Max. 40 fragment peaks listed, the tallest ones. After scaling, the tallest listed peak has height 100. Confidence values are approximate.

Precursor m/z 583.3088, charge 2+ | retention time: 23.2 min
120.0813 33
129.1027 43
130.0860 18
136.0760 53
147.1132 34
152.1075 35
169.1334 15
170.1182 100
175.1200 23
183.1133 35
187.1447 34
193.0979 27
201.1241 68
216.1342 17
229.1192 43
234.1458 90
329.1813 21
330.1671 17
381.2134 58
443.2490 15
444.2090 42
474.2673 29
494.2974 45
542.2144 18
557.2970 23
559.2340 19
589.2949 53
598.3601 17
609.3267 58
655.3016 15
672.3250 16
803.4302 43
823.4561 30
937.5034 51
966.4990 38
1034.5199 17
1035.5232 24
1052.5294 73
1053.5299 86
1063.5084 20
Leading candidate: LDNK(+86.04)DLFSK
Confidence in the match: good
Could also be: none close
Calculated monoisotopic mass: 1164.6027 Da; Precursor mass error: +0.3 ppm; Share of listed intensity explained: 62%; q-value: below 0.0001; Source protein: Copine-6 (Cpne6, Q9Z140); Protein positions: 163-171; Neutral mass: 1164.603 Da; Order taken from the database: none
Labelled peaks: 147.1132 [y1], 234.1458 [y2], 381.2134 [y3], 494.2974 [y4], 609.3267 [y5], 823.4561 [y6], 937.5034 [y7], 1052.5294 [y8], 229.1192 [b2], 557.2970 [b4], 672.3250 [b5], 129.1027 [y1-18], 130.0860 [y1-17], 216.1342 [y2-18], 1034.5199 [y8-18], 655.3016 [b5-17], 201.1241 [a2], 329.1813 [internal-NK(+86.04)], 330.1671 [internal-K(+86.04)D], 443.2490 [internal-K(+86.04)DL], 444.2090 [internal-DNK(+86.04)], 559.2340 [internal-DNK(+86.04)D], 120.0813 [immonium F], 1053.5299 [y8 13C]

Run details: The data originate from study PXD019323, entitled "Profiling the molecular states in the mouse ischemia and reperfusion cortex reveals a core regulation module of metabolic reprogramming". The origin of the sample is Mus musculus. Digestion was done with trypsin. MS instrument: Q Exactive Plus | fragmentation: HCD.